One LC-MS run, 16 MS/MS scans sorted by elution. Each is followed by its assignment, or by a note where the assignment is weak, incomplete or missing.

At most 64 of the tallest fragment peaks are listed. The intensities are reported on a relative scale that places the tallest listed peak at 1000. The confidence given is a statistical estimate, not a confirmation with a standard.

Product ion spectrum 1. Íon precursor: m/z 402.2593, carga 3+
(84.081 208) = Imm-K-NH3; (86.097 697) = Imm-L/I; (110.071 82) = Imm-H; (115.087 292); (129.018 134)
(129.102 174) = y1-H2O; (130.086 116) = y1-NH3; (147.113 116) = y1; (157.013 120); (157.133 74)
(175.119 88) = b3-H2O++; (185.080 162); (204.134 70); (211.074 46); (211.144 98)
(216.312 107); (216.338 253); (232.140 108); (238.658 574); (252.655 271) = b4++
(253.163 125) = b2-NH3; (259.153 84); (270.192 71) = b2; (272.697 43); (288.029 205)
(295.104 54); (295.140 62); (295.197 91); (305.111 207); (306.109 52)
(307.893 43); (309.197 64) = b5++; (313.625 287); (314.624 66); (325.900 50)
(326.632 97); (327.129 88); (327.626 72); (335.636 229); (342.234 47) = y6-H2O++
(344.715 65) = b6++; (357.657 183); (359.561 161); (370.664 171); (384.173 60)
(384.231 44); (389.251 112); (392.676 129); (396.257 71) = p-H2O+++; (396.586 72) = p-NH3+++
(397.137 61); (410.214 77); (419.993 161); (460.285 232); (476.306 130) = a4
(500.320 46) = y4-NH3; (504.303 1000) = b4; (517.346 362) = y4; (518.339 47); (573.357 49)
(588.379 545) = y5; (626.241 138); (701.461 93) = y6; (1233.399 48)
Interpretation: IRPHIATLRK - 99%
Modifications: none; Calculated mass: 1203.7564 Da; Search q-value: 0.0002; Taxon: Mus musculus; Measured neutral mass: 1203.756 Da

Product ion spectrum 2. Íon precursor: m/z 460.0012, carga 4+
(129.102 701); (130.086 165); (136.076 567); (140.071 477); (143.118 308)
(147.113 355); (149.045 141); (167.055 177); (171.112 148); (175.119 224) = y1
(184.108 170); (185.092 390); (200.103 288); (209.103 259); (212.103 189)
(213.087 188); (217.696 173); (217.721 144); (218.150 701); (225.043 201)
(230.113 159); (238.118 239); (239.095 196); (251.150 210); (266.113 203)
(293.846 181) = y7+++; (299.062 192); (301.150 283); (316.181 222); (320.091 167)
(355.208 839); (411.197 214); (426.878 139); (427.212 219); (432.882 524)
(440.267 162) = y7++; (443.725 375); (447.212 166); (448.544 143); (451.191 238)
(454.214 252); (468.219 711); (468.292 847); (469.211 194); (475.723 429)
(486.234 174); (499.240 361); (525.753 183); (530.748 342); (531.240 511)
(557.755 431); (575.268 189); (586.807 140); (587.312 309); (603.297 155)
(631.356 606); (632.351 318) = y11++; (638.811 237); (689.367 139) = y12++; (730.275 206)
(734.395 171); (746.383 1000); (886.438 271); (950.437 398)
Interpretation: KSPFNGPTEPRPPTRR - 90%
Modifications: none; Calculated mass: 1835.9755 Da; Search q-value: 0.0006; Taxon: Mus musculus; Measured neutral mass: 1835.976 Da
Probable co-eluting peptide: QTAQGM(+15.99)DYLHAK (3+), giving y1 147.113, y2 218.150, b2 230.113, b3 301.150, y3 355.208, y4 468.292, y5 631.356, y6 746.383, y8 950.437

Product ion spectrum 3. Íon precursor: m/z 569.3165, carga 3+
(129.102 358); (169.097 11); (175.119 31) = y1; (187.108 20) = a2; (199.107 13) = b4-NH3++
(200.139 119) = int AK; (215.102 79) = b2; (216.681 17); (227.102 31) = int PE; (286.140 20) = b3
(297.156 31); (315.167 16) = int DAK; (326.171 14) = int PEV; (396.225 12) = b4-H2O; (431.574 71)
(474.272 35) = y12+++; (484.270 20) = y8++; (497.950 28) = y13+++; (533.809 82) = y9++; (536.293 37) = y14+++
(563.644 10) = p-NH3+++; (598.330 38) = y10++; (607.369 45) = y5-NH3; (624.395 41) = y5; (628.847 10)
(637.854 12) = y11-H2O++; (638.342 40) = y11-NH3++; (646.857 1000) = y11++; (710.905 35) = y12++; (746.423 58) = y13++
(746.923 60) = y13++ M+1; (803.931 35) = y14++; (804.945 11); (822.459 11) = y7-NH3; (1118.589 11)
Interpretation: VDAKPEVQSQPPRVR - 99%
Modifications: none; Calculated mass: 1704.9271 Da; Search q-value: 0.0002; Taxon: Mus musculus; Measured neutral mass: 1704.928 Da

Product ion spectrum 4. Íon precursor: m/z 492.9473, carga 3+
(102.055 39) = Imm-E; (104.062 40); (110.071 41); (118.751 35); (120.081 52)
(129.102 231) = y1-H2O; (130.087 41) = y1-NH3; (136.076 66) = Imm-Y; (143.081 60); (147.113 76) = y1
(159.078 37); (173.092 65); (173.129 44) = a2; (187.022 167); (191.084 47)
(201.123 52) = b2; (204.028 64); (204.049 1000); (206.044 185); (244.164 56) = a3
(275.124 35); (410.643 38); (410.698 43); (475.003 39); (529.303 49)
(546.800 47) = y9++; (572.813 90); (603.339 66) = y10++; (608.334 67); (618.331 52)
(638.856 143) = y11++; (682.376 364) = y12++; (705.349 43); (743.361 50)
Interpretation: ISALEGYRGQRVK - 90%
Modifications: none; Calculated mass: 1475.8209 Da; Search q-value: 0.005; Taxon: Mus musculus; Measured neutral mass: 1475.820 Da

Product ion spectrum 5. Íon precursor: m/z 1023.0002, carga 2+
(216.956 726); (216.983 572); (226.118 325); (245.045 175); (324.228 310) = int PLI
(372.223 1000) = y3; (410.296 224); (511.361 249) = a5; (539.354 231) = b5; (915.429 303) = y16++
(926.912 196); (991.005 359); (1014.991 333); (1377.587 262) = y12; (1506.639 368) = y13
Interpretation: KSPLIESTANM(+15.99)ENNQPQK - 60%; another sequence or form - 40%
Measured neutral mass: 2043.986 Da

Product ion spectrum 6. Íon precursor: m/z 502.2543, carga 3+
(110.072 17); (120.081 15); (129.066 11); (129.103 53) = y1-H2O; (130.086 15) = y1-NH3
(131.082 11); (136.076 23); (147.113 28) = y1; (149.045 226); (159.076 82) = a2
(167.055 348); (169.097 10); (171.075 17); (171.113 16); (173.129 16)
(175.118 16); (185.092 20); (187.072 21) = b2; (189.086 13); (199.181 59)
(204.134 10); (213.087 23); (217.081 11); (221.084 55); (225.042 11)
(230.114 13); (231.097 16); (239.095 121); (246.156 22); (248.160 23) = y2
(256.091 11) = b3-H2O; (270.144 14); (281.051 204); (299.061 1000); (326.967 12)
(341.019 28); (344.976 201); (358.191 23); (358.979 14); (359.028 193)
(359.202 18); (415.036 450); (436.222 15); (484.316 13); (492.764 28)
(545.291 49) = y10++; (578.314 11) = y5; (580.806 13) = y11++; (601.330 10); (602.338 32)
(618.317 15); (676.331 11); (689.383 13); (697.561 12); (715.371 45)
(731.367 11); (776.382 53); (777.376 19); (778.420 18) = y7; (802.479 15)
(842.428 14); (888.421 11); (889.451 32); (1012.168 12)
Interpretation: DASAAPDVSLSKDTK - 90%
Modifications: none; Calculated mass: 1503.7417 Da; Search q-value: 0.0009; Taxon: Mus musculus; Measured neutral mass: 1503.741 Da

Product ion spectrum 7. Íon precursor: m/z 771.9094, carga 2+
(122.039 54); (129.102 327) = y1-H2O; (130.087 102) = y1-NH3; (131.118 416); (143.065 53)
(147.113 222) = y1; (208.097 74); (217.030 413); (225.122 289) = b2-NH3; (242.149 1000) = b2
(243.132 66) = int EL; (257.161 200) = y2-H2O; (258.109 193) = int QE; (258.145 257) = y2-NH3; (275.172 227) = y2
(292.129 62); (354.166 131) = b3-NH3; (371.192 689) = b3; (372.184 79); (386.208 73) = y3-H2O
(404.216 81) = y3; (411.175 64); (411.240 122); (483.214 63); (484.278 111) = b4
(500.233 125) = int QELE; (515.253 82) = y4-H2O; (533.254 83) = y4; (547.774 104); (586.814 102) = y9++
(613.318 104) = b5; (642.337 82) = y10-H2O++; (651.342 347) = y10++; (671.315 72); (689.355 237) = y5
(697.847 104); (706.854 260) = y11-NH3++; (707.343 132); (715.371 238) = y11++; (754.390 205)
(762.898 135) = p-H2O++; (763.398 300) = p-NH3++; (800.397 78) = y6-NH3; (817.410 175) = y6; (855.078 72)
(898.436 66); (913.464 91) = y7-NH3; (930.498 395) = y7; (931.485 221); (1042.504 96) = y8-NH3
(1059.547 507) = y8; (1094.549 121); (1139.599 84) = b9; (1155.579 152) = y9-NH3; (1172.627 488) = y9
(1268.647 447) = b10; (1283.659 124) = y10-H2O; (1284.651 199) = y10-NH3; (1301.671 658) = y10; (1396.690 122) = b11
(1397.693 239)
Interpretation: LQELELQREEQK - 99%
Modifications: none; Calculated mass: 1541.8049 Da; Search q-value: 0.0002; Taxon: Mus musculus; Measured neutral mass: 1541.804 Da

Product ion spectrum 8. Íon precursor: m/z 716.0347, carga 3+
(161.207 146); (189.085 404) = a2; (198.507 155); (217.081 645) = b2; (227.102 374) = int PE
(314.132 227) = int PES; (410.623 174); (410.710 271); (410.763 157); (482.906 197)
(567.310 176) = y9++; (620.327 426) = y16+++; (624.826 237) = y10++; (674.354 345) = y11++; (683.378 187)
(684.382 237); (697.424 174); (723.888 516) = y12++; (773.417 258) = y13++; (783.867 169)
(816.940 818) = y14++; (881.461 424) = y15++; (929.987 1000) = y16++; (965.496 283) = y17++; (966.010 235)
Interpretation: SEAPESVVVDYNNRKPVSR - 99%
Modifications: none; Calculated mass: 2145.0814 Da; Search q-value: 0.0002; Taxon: Mus musculus; Measured neutral mass: 2145.082 Da

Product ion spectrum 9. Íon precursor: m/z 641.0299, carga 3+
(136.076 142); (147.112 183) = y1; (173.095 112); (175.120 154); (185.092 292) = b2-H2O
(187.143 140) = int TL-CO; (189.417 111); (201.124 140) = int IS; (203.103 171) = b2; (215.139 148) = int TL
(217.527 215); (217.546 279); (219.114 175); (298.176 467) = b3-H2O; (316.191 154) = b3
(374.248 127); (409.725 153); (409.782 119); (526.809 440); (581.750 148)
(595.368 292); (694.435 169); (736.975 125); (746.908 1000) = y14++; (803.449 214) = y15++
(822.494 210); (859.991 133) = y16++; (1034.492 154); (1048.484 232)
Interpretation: TTLLPDSSPSRKPPPISK - 60%; another sequence or form - 40%
Measured neutral mass: 1920.068 Da

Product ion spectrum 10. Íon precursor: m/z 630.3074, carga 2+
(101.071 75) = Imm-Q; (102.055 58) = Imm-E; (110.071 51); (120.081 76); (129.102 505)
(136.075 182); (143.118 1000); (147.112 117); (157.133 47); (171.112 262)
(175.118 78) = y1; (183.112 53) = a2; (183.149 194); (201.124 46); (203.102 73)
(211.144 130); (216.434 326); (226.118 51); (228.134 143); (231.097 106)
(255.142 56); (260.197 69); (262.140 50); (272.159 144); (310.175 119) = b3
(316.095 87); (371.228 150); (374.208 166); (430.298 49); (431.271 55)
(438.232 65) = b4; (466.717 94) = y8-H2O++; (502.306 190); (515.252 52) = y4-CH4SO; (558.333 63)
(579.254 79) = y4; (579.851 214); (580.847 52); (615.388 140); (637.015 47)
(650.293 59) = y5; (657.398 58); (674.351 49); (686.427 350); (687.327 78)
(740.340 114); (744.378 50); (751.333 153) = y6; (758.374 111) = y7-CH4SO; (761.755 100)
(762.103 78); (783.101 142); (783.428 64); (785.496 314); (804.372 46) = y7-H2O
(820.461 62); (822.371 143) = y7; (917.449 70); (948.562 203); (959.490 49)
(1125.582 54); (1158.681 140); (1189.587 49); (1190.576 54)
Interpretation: (-17.03)-QVVQATAEQM(+15.99)R - 90%
Modifications: cyclisation to pyroglutamate on the N-terminus and oxidation on M10; Calculated mass: 1258.5976 Da; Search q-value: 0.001; Taxon: Mus musculus; Measured neutral mass: 1258.600 Da
Probable co-eluting peptide: AVTEM(+15.99)NGRIVGSKPLYVALAQRK (4+), giving y1 147.112, b2 171.112, b3 272.159, y3 431.271, y4 502.306, y5 615.388, y6 686.427, y7 785.496, y8 948.562

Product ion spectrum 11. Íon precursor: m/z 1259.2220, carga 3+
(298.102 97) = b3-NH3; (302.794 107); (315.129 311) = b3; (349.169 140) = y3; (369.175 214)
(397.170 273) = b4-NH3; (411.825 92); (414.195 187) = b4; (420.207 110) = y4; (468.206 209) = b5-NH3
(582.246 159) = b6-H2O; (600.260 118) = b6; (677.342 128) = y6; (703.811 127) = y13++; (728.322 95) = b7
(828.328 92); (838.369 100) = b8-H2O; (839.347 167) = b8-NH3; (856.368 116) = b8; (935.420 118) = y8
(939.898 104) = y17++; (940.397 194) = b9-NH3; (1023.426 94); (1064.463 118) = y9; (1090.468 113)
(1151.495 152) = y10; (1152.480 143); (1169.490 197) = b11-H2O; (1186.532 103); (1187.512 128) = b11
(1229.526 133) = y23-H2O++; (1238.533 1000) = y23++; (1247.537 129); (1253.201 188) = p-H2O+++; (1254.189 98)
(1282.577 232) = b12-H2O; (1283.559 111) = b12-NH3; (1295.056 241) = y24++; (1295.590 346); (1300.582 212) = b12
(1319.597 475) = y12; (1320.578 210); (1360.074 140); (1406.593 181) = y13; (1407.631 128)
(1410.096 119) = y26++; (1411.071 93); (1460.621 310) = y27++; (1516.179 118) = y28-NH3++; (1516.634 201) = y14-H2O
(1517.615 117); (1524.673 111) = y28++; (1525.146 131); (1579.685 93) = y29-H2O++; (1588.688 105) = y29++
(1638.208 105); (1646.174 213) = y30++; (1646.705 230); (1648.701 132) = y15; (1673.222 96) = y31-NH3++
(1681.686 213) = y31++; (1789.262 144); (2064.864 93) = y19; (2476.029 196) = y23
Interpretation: QADVADQQTTELPAENGETENQSPASEEEKEAKSD - 99%
Modifications: none; Calculated mass: 3774.6464 Da; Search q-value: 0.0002; Taxon: Mus musculus; Measured neutral mass: 3774.644 Da

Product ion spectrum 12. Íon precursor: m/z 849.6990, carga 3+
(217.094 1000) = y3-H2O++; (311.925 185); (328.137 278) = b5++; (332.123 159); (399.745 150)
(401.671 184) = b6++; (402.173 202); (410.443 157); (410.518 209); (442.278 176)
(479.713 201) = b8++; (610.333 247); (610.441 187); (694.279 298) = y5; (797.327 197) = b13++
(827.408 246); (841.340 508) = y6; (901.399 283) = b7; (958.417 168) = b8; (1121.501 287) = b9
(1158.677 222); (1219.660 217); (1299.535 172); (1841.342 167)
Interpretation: HHHENFVGYQDDNLFQDEM(+15.99)R - 90%
Modifications: oxidation on M19; Calculated mass: 2546.0669 Da; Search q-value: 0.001; Taxon: Mus musculus; Measured neutral mass: 2546.075 Da

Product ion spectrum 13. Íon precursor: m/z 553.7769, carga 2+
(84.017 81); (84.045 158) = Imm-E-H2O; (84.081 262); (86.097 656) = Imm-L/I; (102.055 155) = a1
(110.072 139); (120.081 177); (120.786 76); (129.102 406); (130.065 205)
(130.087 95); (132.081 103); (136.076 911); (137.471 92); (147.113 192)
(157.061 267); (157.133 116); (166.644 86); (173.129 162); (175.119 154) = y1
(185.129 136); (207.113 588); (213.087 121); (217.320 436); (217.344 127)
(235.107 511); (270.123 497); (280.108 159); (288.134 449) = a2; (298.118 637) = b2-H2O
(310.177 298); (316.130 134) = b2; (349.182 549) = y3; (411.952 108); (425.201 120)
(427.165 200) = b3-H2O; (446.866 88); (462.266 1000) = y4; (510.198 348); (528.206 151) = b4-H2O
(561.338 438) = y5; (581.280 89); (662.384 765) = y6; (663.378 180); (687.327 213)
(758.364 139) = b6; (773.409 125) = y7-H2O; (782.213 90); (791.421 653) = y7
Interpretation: EWETVLSSR - 99%
Modifications: none; Calculated mass: 1105.5404 Da; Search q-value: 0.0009; Taxon: Mus musculus; Measured neutral mass: 1105.539 Da

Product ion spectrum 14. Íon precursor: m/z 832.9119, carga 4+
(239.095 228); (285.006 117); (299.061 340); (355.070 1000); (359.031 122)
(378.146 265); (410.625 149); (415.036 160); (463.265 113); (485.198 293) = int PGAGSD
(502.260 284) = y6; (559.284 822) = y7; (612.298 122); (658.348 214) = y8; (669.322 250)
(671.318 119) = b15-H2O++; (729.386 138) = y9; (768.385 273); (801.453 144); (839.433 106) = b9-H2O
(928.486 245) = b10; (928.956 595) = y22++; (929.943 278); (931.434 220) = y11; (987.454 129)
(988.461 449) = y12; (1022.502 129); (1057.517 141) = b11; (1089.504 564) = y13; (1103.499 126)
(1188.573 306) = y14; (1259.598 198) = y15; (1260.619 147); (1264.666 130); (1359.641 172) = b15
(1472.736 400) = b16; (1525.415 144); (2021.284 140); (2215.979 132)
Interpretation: GRVTAAEATAETGSGLPGAGSDLAVTGSDAVGPGSGGK - 90%
Modifications: none; Calculated mass: 3327.6179 Da; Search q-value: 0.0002; Taxon: Mus musculus; Measured neutral mass: 3327.618 Da

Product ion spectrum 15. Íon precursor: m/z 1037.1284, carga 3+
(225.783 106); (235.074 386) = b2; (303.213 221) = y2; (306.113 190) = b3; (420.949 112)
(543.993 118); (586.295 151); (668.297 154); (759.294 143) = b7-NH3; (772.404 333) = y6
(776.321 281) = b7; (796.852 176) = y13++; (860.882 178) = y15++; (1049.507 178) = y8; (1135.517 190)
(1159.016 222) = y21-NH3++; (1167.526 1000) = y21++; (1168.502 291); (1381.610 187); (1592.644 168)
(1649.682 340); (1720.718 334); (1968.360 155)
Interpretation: M(+15.99)SAQENVPVM(+15.99)NGVAGPDSEDYNPWADRK - 90%
Modifications: oxidation on M1 and oxidation on M10; Calculated mass: 3108.3553 Da; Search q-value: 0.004; Taxon: Mus musculus; Measured neutral mass: 3108.363 Da

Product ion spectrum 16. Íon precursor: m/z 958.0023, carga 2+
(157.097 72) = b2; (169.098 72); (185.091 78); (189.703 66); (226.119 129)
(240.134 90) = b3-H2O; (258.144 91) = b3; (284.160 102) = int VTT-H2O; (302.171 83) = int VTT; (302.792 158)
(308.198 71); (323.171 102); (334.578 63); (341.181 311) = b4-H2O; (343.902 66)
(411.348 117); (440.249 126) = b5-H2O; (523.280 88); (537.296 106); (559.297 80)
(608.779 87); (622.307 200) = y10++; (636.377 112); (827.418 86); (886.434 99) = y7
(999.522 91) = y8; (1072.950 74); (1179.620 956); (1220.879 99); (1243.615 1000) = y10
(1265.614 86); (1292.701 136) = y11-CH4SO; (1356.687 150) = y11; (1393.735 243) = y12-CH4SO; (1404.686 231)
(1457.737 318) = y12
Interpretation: GVTTVTLPM(+15.99)IFNSSYLR - 90%
Modifications: oxidation on M9; Calculated mass: 1913.9921 Da; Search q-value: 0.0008; Taxon: Mus musculus; Measured neutral mass: 1913.990 Da

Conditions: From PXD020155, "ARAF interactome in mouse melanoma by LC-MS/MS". Biological source: Mus musculus. Experimental condition: strain: NRAS-mutated mouse melanoma cells; material: cultured melanoma cells; medium: HAM F-12 with 10% fetal bovine serum; extract: anti-ARAF immunoprecipitation, on-bead tryptic digest. enzyme=trypsin. Instrument and fragmentation method: Q Exactive HF-X, HCD.